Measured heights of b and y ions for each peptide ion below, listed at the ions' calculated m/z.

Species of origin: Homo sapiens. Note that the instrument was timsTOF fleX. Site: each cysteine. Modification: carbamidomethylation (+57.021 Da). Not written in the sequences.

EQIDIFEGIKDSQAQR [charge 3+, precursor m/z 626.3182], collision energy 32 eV
746.3719 62 b6
832.4272 18 y7
945.5112 70 y8
1002.5327 100 y9
1131.5753 68 y10

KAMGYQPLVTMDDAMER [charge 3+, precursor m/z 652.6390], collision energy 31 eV
736.2930 37 y6
867.3335 15 y7
889.4600 18 b8
968.3812 100 y8
988.5284 65 b9
1067.4496 14 y9
1089.5762 15 b10

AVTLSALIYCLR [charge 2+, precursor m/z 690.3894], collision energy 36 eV
837.4651 24 y6
908.5023 28 y7
995.5342 100 y8
1108.6183 14 y9
1209.6660 42 y10

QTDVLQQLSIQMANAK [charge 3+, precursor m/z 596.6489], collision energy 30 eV
775.4131 100 y7
862.4451 92 y8
926.4942 78 b8
975.5292 83 y9
1013.5262 51 b9
1103.5878 19 y10

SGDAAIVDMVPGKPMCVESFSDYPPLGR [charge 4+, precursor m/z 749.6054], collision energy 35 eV
402.1619 66 b5
569.7800 13 y10^2
829.3711 56 y14^2
860.3818 53 b9
877.8975 54 y15^2
904.4523 31 y8
959.4503 100 b10
1018.9821 87 y18^2
1051.5208 14 y9
1056.5031 51 b11
1068.5162 28 y19^2
1138.5527 72 y10
1338.6722 48 b14

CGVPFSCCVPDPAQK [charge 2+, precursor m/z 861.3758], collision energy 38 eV
808.3116 83 b7
914.4400 36 y8
1067.4108 36 b9
1074.4707 100 y9
1161.5027 22 y10

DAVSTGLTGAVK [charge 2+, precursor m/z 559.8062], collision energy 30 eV
745.3727 100 b8
802.3941 25 b9
833.4727 17 y9
873.4312 65 b10
932.5411 56 y10

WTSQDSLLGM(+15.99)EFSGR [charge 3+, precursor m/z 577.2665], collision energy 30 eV
705.2839 16 b6
742.3188 79 y6
818.3679 89 b7
912.4244 100 y8
931.4520 89 b8
988.4734 19 b9

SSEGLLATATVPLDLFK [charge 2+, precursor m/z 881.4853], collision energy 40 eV
732.4291 16 y6
759.3883 99 b8
830.4254 35 b9
831.4975 32 y7
931.4731 29 b10
932.5452 64 y8
1003.5823 100 y9
1030.5415 68 b11
1104.6299 68 y10
1288.7511 70 y12

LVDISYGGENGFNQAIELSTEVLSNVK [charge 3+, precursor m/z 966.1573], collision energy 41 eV
788.4512 16 y7
889.4989 66 y8
924.9887 29 y17^2
934.4517 19 b9
976.5309 100 y9
1046.5315 21 y19^2
1048.4945 8 b10
1089.6150 56 y10
1103.5530 37 y21^2
1105.5160 21 b11
1218.6576 7 y11

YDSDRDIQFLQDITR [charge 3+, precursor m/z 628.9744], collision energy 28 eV
805.3783 57 b13^2
865.3687 16 b7
892.4887 15 y7
993.4272 100 b8
1020.5473 14 y8
1140.4956 73 b9
1253.5797 74 b10